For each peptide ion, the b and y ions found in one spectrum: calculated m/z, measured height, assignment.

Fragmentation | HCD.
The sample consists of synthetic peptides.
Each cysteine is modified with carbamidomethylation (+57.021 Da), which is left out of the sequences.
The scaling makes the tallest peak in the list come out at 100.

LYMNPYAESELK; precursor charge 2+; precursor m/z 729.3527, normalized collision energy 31
147.113 18 y1
260.197 19 y2
277.155 100 b2
389.239 5 y3
408.195 11 b3
468.737 17 y8²⁺
476.271 20 y4
522.238 7 b4
525.759 3 y9²⁺
605.314 17 y5
672.811 1 y11²⁺
676.351 21 y6
782.354 2 b6
839.415 21 y7
936.467 94 y8
982.434 1 b8
1050.510 37 y9
1069.466 1 b9
1181.551 37 y10
1198.509 1 b10
1344.614 1 y11

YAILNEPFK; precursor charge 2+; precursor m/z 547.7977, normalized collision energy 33
147.113 18 y1
235.108 85 b2
294.181 11 y2
348.192 11 b3
391.234 100 y3
430.747 2 y7²⁺
520.277 12 y4
634.320 47 y5
747.404 93 y6
860.488 85 y7
931.525 50 y8

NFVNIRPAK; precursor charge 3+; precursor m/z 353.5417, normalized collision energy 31
147.113 41 y1
158.105 7 y3²⁺
218.150 4 y2
236.156 5 y4²⁺
262.119 3 b2
292.698 13 y5²⁺
315.203 19 y3
349.719 100 y6²⁺
361.187 4 b3
399.253 73 y7²⁺
471.304 23 y4
472.787 15 y8²⁺
584.388 16 y5
698.431 33 y6
797.499 1 y7

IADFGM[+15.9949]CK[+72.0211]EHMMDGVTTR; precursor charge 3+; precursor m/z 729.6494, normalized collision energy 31
175.119 61 y1
185.128 100 b2
300.155 74 b3
377.214 63 y3
447.224 7 b4
476.283 1 y4
504.245 2 b5
524.239 12 y9²⁺
533.304 91 y5
570.739 4 b9²⁺
588.760 13 y10²⁺
639.268 2 b10²⁺
648.331 47 y6
688.818 23 y11²⁺
779.372 38 y7
870.862 27 y14²⁺
910.412 55 y8
1037.428 3 y17²⁺
1047.471 54 y9
1176.514 18 y10
1376.630 7 y11

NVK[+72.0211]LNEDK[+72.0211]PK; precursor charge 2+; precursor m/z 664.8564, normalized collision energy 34
147.113 31 y1
214.119 21 b2
244.166 65 y2
414.235 58 b3
444.282 29 y3
558.301 11 y8²⁺
559.309 18 y4
688.351 17 y5
802.394 87 y6
915.478 99 y7
1115.594 100 y8

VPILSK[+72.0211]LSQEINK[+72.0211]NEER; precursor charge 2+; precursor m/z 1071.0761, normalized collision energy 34
175.119 25 y1
197.128 53 b2
304.162 16 y2
310.213 35 b3
423.297 21 b4
433.204 6 y3
510.329 10 b5
547.247 16 y4
710.445 11 b6
747.363 10 y5
861.406 30 y6
974.490 26 y7
1103.533 25 y8
1231.591 28 y9
1318.623 100 y10
1431.707 59 y11
1631.823 25 y12
1718.856 47 y13
1831.940 17 y14
1945.024 3 y15

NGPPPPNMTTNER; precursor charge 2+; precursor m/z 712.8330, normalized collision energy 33
172.072 31 b2
175.119 100 y1
269.124 37 b3
366.177 22 b4
530.248 69 y9²⁺
578.774 36 y10²⁺
620.300 32 y5
627.301 33 y11²⁺
962.436 28 y8
1059.489 66 y9
1156.542 80 y10

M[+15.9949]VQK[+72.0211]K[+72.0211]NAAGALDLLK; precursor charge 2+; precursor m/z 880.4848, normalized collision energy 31
147.113 72 y1
247.111 47 b2
260.197 27 y2
373.281 20 y3
375.170 79 b3
480.745 5 b7²⁺
488.308 32 y4
516.263 18 b8²⁺
544.774 11 b9²⁺
575.286 33 b4
593.346 5 y11²⁺
601.392 16 y5
672.429 22 y6
693.404 2 y12²⁺
694.348 4 b12²⁺
729.451 72 y7
757.433 10 y13²⁺
775.402 28 b5
800.488 66 y8
871.525 36 y9
889.445 1 b6
960.482 30 b7
985.568 91 y10
1031.519 11 b8
1088.541 3 b9
1159.578 4 b10
1185.684 100 y11
1385.800 62 y12
1387.689 2 b12
1513.858 8 y13

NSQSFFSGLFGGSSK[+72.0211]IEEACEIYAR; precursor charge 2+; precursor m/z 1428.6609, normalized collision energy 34
175.119 100 y1
202.082 24 b2
246.156 36 y2
330.141 36 b3
409.219 71 y3
522.303 40 y4
651.346 43 y5
1741.806 37 y15